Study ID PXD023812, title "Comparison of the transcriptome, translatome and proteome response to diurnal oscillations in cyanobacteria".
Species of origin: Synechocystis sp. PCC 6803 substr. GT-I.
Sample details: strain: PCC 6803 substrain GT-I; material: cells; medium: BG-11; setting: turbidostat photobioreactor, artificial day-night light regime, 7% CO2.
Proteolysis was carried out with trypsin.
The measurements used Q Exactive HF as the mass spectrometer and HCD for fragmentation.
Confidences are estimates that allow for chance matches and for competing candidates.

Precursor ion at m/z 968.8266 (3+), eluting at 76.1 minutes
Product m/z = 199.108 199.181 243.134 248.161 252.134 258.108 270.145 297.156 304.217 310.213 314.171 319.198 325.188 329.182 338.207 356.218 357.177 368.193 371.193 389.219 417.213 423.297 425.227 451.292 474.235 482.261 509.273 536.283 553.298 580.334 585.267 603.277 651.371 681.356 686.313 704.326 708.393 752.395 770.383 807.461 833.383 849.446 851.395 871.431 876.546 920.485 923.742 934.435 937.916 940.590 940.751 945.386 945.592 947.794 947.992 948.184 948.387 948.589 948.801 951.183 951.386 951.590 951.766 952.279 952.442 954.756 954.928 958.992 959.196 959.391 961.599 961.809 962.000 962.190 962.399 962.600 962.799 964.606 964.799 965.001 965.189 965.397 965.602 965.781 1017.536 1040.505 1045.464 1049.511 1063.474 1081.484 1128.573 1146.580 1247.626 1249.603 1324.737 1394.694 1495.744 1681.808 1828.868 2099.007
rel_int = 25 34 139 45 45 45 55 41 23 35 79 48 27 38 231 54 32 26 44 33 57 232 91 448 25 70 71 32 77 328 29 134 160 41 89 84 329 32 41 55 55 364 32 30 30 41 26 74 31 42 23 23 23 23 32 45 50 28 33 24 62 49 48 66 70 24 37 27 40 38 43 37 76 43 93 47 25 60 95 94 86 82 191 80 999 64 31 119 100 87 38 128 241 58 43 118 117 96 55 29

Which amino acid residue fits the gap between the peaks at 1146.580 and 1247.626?
Peak-to-peak difference 101.046; matches threonine (T), residue mass 101.048.

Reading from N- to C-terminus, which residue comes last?
Lysine, K.

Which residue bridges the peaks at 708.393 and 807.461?
The peaks are 99.068 apart, matching valine (V) with residue mass 99.068.

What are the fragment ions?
{"y2 +TK": 248.161, "y3 +A": 319.198, "y4 +Y": 482.261, "y5 +A": 553.298, "y6 +Q": 681.356, "y7 +A": 752.395, "y8 +P": 849.446, "y8^2": 425.227, "y9 +A": 920.485, "y10 +P": 1017.536, "y10^2": 509.273, "y11 +E": 1146.580, "y12 +T": 1247.626, "y13 +F": 1394.694, "y14 +T": 1495.744, "y16 +GE": 1681.808, "y17 +F": 1828.868, "y20^2 +PTA": 1049.511, "b3 +(pyro)-QLL": 338.207, "b4 +I": 451.292, "b5 +E": 580.334, "b6 +A": 651.371, "b7 +G": 708.393, "b8 +V": 807.461, "y11-18": 1128.573, "y20-18^2": 1040.505, "a3": 310.213, "a4": 423.297, "internal-PT": 199.108, "internal-IE": 243.134, "internal-PTA-18": 252.134, "internal-EAG": 258.108, "internal-PTA": 270.145, "internal-PAQ": 297.156, "internal-IEA": 314.171, "internal-AGVP": 325.188, "internal-LIE": 356.218, "internal-EAGV": 357.177, "internal-APAQ": 368.193, "internal-IEAG": 371.193, "internal-PTAF": 417.213, "internal-PTAFG": 474.235, "internal-PAPAQA": 536.283, "internal-PTAFGE": 603.277}

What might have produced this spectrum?
(pyro)-QLLIEAGVPTAFGETFTEPAPAQAYATK
Confidence: 99%

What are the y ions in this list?
y2, y3, y4, y5, y6, y7, y8, y9, y10, y11, y12, y13, y14, y16, y17 and y20.

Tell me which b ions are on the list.
b3, b4, b5, b6, b7 and b8.